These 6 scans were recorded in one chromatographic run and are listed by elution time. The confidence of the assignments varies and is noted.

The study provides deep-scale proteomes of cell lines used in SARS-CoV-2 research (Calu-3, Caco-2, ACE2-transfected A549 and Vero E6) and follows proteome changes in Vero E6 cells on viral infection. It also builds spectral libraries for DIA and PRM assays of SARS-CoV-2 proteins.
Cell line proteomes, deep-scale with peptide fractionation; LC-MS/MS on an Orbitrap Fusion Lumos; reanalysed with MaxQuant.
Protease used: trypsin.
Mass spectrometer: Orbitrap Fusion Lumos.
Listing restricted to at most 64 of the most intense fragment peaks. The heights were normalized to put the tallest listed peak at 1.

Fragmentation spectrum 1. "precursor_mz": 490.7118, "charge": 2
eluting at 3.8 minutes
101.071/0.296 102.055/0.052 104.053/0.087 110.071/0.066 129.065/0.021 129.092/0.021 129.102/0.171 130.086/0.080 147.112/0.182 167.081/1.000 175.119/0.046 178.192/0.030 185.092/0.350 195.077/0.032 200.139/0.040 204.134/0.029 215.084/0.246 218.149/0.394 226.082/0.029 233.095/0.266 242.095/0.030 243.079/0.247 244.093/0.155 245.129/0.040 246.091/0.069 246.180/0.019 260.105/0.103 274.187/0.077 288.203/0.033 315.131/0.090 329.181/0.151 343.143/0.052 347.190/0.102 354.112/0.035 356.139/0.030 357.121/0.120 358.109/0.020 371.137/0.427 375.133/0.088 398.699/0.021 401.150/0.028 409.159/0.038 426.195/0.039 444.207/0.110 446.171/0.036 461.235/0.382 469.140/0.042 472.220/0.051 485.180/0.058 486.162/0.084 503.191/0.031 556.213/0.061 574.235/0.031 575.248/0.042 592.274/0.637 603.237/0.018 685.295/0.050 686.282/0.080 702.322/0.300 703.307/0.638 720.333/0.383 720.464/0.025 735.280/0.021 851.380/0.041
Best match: EMQMNEAK 0.99
Elemental formula: C38H65N11O15S2
Cleavages seen: 7 of 7
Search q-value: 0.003
Order not fixed by the main ion series: none
Assigned peaks:
101.071/0.296(Q immonium) 102.055/0.052(a1+) 104.053/0.087(M immonium) 110.071/0.066(n/a) 129.065/0.021(n/a) 129.092/0.021(n/a) 129.102/0.171(y1-H2O+) 130.086/0.080(y1-NH3+) 147.112/0.182(y1+) 167.081/1.000(n/a) 175.119/0.046(n/a) 178.192/0.030(n/a) 185.092/0.350(n/a) 195.077/0.032(n/a) 200.139/0.040(y2-H2O+) 204.134/0.029(n/a) 215.084/0.246(n/a) 218.149/0.394(y2+) 226.082/0.029(internal-NE-H2O) 233.095/0.266(a2+) 242.095/0.030(n/a) 243.079/0.247(b2-H2O+) 244.093/0.155(internal-NE) 245.129/0.040(n/a) 246.091/0.069(internal-MN) 246.180/0.019(n/a) 260.105/0.103(internal-MQ) 274.187/0.077(n/a) 288.203/0.033(n/a) 315.131/0.090(internal-NEA) 329.181/0.151(y3-H2O+) 343.143/0.052(n/a) 347.190/0.102(y3+) 354.112/0.035(n/a) 356.139/0.030(n/a) 357.121/0.120(internal-MNE-H2O) 358.109/0.020(n/a) 371.137/0.427(b3-H2O+) 375.133/0.088(internal-MNE) 398.699/0.021(n/a) 401.150/0.028(n/a) 409.159/0.038(n/a) 426.195/0.039(n/a) 444.207/0.110(y4-NH3+) 446.171/0.036(internal-MNEA) 461.235/0.382(y4+) 469.140/0.042(n/a) 472.220/0.051(n/a) 485.180/0.058(n/a) 486.162/0.084(n/a) 503.191/0.031(internal-QMNE) 556.213/0.061(n/a) 574.235/0.031(n/a) 575.248/0.042(y5-NH3+) 592.274/0.637(y5+) 603.237/0.018(n/a) 685.295/0.050(n/a) 686.282/0.080(n/a) 702.322/0.300(y6-H2O+) 703.307/0.638(y6-NH3+) 720.333/0.383(y6+) 720.464/0.025(n/a) 735.280/0.021(n/a) 851.380/0.041(y7+)

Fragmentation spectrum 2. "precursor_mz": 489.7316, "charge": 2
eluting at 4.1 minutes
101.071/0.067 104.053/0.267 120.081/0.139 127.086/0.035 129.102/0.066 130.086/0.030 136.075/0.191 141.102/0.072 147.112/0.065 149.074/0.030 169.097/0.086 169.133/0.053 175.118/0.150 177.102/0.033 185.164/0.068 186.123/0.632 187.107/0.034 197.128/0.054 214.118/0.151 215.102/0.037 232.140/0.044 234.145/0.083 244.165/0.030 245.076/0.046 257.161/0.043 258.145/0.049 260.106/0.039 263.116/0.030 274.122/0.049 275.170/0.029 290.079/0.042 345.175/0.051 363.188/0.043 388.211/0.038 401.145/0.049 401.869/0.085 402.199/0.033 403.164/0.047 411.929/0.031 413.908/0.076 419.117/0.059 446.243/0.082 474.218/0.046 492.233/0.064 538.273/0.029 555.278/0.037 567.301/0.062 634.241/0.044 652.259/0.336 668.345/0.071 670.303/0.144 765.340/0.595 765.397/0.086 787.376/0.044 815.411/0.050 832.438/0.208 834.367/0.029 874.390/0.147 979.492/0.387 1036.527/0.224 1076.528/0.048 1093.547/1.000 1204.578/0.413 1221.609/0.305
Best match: NVIC(+57.02)EESK 0.99
Elemental formula: C39H67N11O16S
Cleavages seen: 6 of 7
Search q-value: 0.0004
Order not fixed by the main ion series: N1-V2
Assigned peaks:
101.071/0.067(n/a) 104.053/0.267(n/a) 120.081/0.139(n/a) 127.086/0.035(n/a) 129.102/0.066(y1-H2O+) 130.086/0.030(y1-NH3+) 136.075/0.191(n/a) 141.102/0.072(n/a) 147.112/0.065(y1+) 149.074/0.030(n/a) 169.097/0.086(n/a) 169.133/0.053(n/a) 175.118/0.150(n/a) 177.102/0.033(n/a) 185.164/0.068(n/a) 186.123/0.632(a2+) 187.107/0.034(n/a) 197.128/0.054(n/a) 214.118/0.151(b2+) 215.102/0.037(n/a) 232.140/0.044(n/a) 234.145/0.083(y2+) 244.165/0.030(n/a) 245.076/0.046(n/a) 257.161/0.043(n/a) 258.145/0.049(n/a) 260.106/0.039(n/a) 263.116/0.030(n/a) 274.122/0.049(n/a) 275.170/0.029(n/a) 290.079/0.042(n/a) 345.175/0.051(y3-H2O+) 363.188/0.043(y3+) 388.211/0.038(n/a) 401.145/0.049(n/a) 401.869/0.085(n/a) 402.199/0.033(n/a) 403.164/0.047(internal-IC(+57.02)E) 411.929/0.031(n/a) 413.908/0.076(n/a) 419.117/0.059(n/a) 446.243/0.082(n/a) 474.218/0.046(y4-H2O+) 492.233/0.064(y4+) 538.273/0.029(n/a) 555.278/0.037(n/a) 567.301/0.062(n/a) 634.241/0.044(y5-H2O+) 652.259/0.336(y5+) 668.345/0.071(n/a) 670.303/0.144(n/a) 765.340/0.595(y6+) 765.397/0.086(n/a) 787.376/0.044(n/a) 815.411/0.050(n/a) 832.438/0.208(n/a) 834.367/0.029(n/a) 874.390/0.147(n/a) 979.492/0.387(n/a) 1036.527/0.224(n/a) 1076.528/0.048(n/a) 1093.547/1.000(n/a) 1204.578/0.413(n/a) 1221.609/0.305(n/a)

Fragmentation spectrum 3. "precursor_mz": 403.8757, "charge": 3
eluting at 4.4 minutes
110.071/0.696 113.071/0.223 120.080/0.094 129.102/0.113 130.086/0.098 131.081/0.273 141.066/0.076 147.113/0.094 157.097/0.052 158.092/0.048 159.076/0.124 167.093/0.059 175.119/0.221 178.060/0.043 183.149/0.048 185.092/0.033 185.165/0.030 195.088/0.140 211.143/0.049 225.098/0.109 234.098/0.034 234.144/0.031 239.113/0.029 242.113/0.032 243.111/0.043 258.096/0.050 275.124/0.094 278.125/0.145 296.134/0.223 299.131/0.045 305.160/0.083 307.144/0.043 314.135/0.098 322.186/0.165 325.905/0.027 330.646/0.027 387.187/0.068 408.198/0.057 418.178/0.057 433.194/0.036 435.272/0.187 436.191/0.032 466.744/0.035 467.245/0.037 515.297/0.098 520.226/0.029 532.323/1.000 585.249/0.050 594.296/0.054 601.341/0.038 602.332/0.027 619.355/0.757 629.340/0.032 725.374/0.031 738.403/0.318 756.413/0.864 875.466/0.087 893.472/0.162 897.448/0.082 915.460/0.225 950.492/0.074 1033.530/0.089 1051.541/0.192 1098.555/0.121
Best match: GTTGHHSPLFR 0.99
Elemental formula: C53H80N18O15
Cleavages seen: 9 of 10
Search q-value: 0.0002
Order not fixed by the main ion series: G1-T2
Assigned peaks:
110.071/0.696(H immonium) 113.071/0.223(n/a) 120.080/0.094(F immonium) 129.102/0.113(n/a) 130.086/0.098(n/a) 131.081/0.273(a2+) 141.066/0.076(b2-H2O+) 147.113/0.094(n/a) 157.097/0.052(internal-SP-CO) 158.092/0.048(y1-NH3+) 159.076/0.124(b2+) 167.093/0.059(internal-GH-CO) 175.119/0.221(y1+) 178.060/0.043(n/a) 183.149/0.048(internal-PL-CO) 185.092/0.033(internal-SP) 185.165/0.030(n/a) 195.088/0.140(internal-GH) 211.143/0.049(internal-PL) 225.098/0.109(internal-HS) 234.098/0.034(n/a) 234.144/0.031(n/a) 239.113/0.029(n/a) 242.113/0.032(b3-H2O+) 243.111/0.043(n/a) 258.096/0.050(n/a) 275.124/0.094(internal-HH) 278.125/0.145(n/a) 296.134/0.223(b6++) 299.131/0.045(b4-H2O+) 305.160/0.083(y2-NH3+) 307.144/0.043(n/a) 314.135/0.098(n/a) 322.186/0.165(y2+) 325.905/0.027(n/a) 330.646/0.027(b7-H2O++) 387.187/0.068(n/a) 408.198/0.057(n/a) 418.178/0.057(n/a) 433.194/0.036(internal-TGHH) 435.272/0.187(y3+) 436.191/0.032(b5-H2O+) 466.744/0.035(y8-H2O++) 467.245/0.037(y8-H2O++ isotope) 515.297/0.098(y4-NH3+) 520.226/0.029(n/a) 532.323/1.000(y4+) 585.249/0.050(n/a) 594.296/0.054(n/a) 601.341/0.038(y5-H2O+) 602.332/0.027(y5-NH3+) 619.355/0.757(y5+) 629.340/0.032(n/a) 725.374/0.031(n/a) 738.403/0.318(y6-H2O+) 756.413/0.864(y6+) 875.466/0.087(y7-H2O+) 893.472/0.162(y7+) 897.448/0.082(n/a) 915.460/0.225(n/a) 950.492/0.074(y8+) 1033.530/0.089(y9-H2O+) 1051.541/0.192(y9+) 1098.555/0.121(n/a)

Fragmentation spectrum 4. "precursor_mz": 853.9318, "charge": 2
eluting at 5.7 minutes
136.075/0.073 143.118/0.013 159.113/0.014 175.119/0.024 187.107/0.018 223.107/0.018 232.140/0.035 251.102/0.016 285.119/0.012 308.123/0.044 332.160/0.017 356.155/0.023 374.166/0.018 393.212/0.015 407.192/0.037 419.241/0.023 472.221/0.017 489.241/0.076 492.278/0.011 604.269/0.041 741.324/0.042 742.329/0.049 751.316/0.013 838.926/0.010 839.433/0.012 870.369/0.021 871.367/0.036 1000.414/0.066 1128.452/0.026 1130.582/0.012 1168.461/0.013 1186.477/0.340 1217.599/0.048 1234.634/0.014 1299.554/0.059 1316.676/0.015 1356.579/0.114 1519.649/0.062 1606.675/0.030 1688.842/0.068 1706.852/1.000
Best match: SGASAVSGGSGVSQRPFR 0.60
Assigned peaks:
136.075/0.073(n/a) 143.118/0.013(n/a) 159.113/0.014(n/a) 175.119/0.024(y1+) 187.107/0.018(n/a) 223.107/0.018(n/a) 232.140/0.035(n/a) 251.102/0.016(n/a) 285.119/0.012(b4-H2O+) 308.123/0.044(n/a) 332.160/0.017(n/a) 356.155/0.023(b5-H2O+) 374.166/0.018(b5+) 393.212/0.015(n/a) 407.192/0.037(n/a) 419.241/0.023(y3+) 472.221/0.017(n/a) 489.241/0.076(n/a) 492.278/0.011(n/a) 604.269/0.041(n/a) 741.324/0.042(n/a) 742.329/0.049(n/a) 751.316/0.013(n/a) 838.926/0.010(n/a) 839.433/0.012(n/a) 870.369/0.021(n/a) 871.367/0.036(n/a) 1000.414/0.066(n/a) 1128.452/0.026(n/a) 1130.582/0.012(y11-NH3+) 1168.461/0.013(n/a) 1186.477/0.340(n/a) 1217.599/0.048(y12-NH3+) 1234.634/0.014(y12+) 1299.554/0.059(n/a) 1316.676/0.015(y13-NH3+) 1356.579/0.114(n/a) 1519.649/0.062(n/a) 1606.675/0.030(n/a) 1688.842/0.068(n/a) 1706.852/1.000(precursor+)

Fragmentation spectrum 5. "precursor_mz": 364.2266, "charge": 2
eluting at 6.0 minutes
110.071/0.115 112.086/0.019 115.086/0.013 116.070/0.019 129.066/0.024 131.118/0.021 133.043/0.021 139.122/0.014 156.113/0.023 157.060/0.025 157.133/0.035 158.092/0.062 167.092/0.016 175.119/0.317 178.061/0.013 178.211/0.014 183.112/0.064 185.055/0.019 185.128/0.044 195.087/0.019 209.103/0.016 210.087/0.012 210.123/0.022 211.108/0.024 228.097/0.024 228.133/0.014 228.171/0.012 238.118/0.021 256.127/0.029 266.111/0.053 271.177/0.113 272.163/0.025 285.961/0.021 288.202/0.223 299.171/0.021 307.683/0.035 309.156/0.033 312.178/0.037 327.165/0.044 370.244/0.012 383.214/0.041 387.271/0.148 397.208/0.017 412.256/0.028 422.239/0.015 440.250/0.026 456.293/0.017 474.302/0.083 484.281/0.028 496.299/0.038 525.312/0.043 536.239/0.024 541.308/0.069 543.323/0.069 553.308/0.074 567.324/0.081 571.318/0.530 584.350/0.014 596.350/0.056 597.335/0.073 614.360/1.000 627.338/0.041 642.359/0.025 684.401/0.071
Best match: LASAPLR 0.90
Elemental formula: C32H58N10O9
Cleavages seen: 5 of 6
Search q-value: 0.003
Order not fixed by the main ion series: A4-P5
Assigned peaks:
110.071/0.115(n/a) 112.086/0.019(R-NH3 immonium) 115.086/0.013(n/a) 116.070/0.019(n/a) 129.066/0.024(n/a) 131.118/0.021(n/a) 133.043/0.021(n/a) 139.122/0.014(n/a) 156.113/0.023(n/a) 157.060/0.025(n/a) 157.133/0.035(a2+) 158.092/0.062(y1-NH3+) 167.092/0.016(n/a) 175.119/0.317(y1+) 178.061/0.013(n/a) 178.211/0.014(n/a) 183.112/0.064(n/a) 185.055/0.019(n/a) 185.128/0.044(b2+) 195.087/0.019(n/a) 209.103/0.016(n/a) 210.087/0.012(n/a) 210.123/0.022(n/a) 211.108/0.024(n/a) 228.097/0.024(n/a) 228.133/0.014(n/a) 228.171/0.012(n/a) 238.118/0.021(internal-SAP-H2O) 256.127/0.029(internal-SAP) 266.111/0.053(n/a) 271.177/0.113(y2-NH3+) 272.163/0.025(b3+) 285.961/0.021(n/a) 288.202/0.223(y2+) 299.171/0.021(y6-NH3++) 307.683/0.035(y6++) 309.156/0.033(n/a) 312.178/0.037(n/a) 327.165/0.044(internal-ASAP) 370.244/0.012(n/a) 383.214/0.041(n/a) 387.271/0.148(n/a) 397.208/0.017(n/a) 412.256/0.028(a5+) 422.239/0.015(b5-H2O+) 440.250/0.026(b5+) 456.293/0.017(y4+) 474.302/0.083(n/a) 484.281/0.028(n/a) 496.299/0.038(n/a) 525.312/0.043(y5-H2O+) 536.239/0.024(n/a) 541.308/0.069(n/a) 543.323/0.069(y5+) 553.308/0.074(n/a) 567.324/0.081(n/a) 571.318/0.530(n/a) 584.350/0.014(n/a) 596.350/0.056(y6-H2O+) 597.335/0.073(y6-NH3+) 614.360/1.000(y6+) 627.338/0.041(n/a) 642.359/0.025(n/a) 684.401/0.071(n/a)

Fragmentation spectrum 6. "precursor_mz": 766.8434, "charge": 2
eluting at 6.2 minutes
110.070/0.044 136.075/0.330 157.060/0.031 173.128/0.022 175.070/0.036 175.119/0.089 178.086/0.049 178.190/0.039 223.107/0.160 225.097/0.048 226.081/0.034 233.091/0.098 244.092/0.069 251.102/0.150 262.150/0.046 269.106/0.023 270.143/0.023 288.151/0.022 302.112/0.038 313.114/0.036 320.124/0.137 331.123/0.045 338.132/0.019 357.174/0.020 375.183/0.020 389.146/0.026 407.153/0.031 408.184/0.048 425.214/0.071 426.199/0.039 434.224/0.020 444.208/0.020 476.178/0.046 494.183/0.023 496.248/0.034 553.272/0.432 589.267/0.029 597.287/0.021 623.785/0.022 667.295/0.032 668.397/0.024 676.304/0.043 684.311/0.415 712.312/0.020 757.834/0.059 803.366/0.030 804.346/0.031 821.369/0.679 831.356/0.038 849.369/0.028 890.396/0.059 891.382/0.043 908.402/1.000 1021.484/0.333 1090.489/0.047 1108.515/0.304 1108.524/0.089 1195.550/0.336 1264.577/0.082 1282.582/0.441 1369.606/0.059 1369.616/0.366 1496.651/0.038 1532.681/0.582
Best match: YSSSSLSHMGAYSR 0.99
Elemental formula: C64H97N19O23S
Cleavages seen: 13 of 13
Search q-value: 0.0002
Order not fixed by the main ion series: none
Assigned peaks:
110.070/0.044(H immonium) 136.075/0.330(Y immonium) 157.060/0.031(internal-SS-H2O) 173.128/0.022(n/a) 175.070/0.036(internal-SS) 175.119/0.089(y1+) 178.086/0.049(n/a) 178.190/0.039(n/a) 223.107/0.160(a2+) 225.097/0.048(internal-SH) 226.081/0.034(n/a) 233.091/0.098(b2-H2O+) 244.092/0.069(n/a) 251.102/0.150(b2+) 262.150/0.046(y2+) 269.106/0.023(internal-HM) 270.143/0.023(n/a) 288.151/0.022(n/a) 302.112/0.038(n/a) 313.114/0.036(n/a) 320.124/0.137(b3-H2O+) 331.123/0.045(n/a) 338.132/0.019(b3+) 357.174/0.020(n/a) 375.183/0.020(n/a) 389.146/0.026(n/a) 407.153/0.031(b4-H2O+) 408.184/0.048(y3-NH3+) 425.214/0.071(y3+) 426.199/0.039(n/a) 434.224/0.020(n/a) 444.208/0.020(n/a) 476.178/0.046(n/a) 494.183/0.023(b5-H2O+) 496.248/0.034(y4+) 553.272/0.432(y5+) 589.267/0.029(y11-H2O++) 597.287/0.021(n/a) 623.785/0.022(n/a) 667.295/0.032(n/a) 668.397/0.024(n/a) 676.304/0.043(y13-H2O++) 684.311/0.415(y6+) 712.312/0.020(b7+) 757.834/0.059(precursor-H2O++) 803.366/0.030(y7-H2O+) 804.346/0.031(y7-NH3+) 821.369/0.679(y7+) 831.356/0.038(b8-H2O+) 849.369/0.028(b8+) 890.396/0.059(y8-H2O+) 891.382/0.043(y8-NH3+) 908.402/1.000(y8+) 1021.484/0.333(y9+) 1090.489/0.047(n/a) 1108.515/0.304(n/a) 1108.524/0.089(y10+) 1195.550/0.336(y11+) 1264.577/0.082(y12-H2O+) 1282.582/0.441(y12+) 1369.606/0.059(n/a) 1369.616/0.366(y13+) 1496.651/0.038(n/a) 1532.681/0.582(precursor+)